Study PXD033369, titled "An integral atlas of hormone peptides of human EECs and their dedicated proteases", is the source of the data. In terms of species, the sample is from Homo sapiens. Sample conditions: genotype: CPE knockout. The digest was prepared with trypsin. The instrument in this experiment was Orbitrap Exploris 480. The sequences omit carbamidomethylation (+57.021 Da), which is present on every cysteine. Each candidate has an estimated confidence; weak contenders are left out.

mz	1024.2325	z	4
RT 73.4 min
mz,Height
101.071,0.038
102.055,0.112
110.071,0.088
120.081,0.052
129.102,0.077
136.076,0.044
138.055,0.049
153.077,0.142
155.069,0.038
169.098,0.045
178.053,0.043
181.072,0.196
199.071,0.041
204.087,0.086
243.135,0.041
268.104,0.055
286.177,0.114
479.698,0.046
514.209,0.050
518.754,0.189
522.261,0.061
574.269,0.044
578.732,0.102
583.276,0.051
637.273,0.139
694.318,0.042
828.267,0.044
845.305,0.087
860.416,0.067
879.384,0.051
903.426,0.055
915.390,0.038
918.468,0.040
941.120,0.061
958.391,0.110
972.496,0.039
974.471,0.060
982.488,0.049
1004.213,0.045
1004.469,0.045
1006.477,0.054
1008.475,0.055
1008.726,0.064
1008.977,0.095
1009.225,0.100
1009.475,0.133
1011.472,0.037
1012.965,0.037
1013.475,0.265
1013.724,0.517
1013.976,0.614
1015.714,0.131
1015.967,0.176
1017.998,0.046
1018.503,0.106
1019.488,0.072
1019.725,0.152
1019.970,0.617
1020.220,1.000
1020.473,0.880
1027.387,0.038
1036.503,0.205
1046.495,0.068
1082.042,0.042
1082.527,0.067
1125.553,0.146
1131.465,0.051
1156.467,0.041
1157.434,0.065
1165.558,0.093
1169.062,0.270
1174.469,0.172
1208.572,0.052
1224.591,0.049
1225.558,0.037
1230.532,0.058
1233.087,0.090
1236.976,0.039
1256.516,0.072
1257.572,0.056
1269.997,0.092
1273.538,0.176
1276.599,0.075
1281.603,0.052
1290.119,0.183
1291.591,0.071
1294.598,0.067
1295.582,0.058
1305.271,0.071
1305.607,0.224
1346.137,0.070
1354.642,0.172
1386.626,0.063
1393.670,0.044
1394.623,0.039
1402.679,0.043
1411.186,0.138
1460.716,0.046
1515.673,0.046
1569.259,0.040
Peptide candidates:
1. [+43.0058]-HSGFEDELSEVLENQSSQAELKEAVEEPSSKDVM[+15.9949]EK (medium)
Explained peaks: 101.071 [imm Q]; 102.055 [imm E]; 110.071 [imm H]; 120.081 [imm F]; 129.102 [y1-H2O]; 153.077 [a1]; 181.072 [b1]; 243.135 [internal-EL]; 268.104 [b2]; 479.698 [b8^2]; 514.209 [b9-H2O^2]; 518.754 [y9^2]; 522.261 [y4]; 574.269 [y10-H2O^2]; 578.732 [b10-H2O^2]; 583.276 [y10^2]; 637.273 [b11^2]; 845.305 [b7]; 860.416 [y23^3]; 879.384 [b15^2]; 903.426 [y24^3]; 941.120 [y25^3]; 958.391 [b8]; 982.488 [y17^2]; 1008.977 [y18-H2O^2]; 1009.475 [y18-NH3^2]; 1017.998 [y18^2]; 1018.503 [y9-H2O]; 1019.488 [y9-NH3]; 1019.725 [precursor-H2O^4]; 1019.970 [precursor-NH3^4]; 1020.220 [precursor-NH3^4 iso1]; 1020.473 [precursor-NH3^4 iso2]; 1036.503 [y9]; 1082.042 [y19^2]; 1125.553 [y20^2]; 1156.467 [b10-H2O]; 1165.558 [y10]; 1169.062 [y21^2]; 1174.469 [b10]; 1224.591 [y22-NH3^2]; 1233.087 [y22^2]; 1273.538 [b11]; 1281.603 [y23-NH3^2]; 1290.119 [y23^2]; 1294.598 [y11]; 1305.271 [y35^3]; 1305.607 [y35^3 iso1]; 1346.137 [y24-NH3^2]; 1354.642 [y24^2]; 1386.626 [b12]; 1393.670 [y12]; 1402.679 [y25-NH3^2]; 1411.186 [y25^2]; 1460.716 [y26^2]; 1515.673 [b13]